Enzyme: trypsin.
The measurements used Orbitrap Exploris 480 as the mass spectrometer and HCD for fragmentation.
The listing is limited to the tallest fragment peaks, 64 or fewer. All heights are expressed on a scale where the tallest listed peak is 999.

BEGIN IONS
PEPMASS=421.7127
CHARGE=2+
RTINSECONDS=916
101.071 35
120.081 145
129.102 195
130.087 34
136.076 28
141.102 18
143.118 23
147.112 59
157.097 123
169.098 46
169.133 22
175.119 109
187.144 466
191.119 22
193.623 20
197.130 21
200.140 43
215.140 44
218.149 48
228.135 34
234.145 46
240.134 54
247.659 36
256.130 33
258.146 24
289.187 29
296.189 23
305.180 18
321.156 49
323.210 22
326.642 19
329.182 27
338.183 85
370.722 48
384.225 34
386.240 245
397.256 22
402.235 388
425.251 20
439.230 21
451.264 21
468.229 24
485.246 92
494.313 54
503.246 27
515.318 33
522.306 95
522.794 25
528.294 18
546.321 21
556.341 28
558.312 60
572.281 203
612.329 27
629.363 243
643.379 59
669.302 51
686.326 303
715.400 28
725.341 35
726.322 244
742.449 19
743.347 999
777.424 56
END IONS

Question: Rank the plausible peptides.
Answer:
#1 VGNSFYR | 0.99

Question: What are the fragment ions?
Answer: {"y6": 743.347, "y5": 686.326, "y6-17": 726.322, "y4": 572.281, "a2": 129.102, "immonium F": 120.081, "b2": 157.097, "y1": 175.119, "y3": 485.246, "y2": 338.183, "y5-17": 669.302, "y2-17": 321.156, "y6-18": 725.341, "immonium Y": 136.076, "y3-17": 468.229}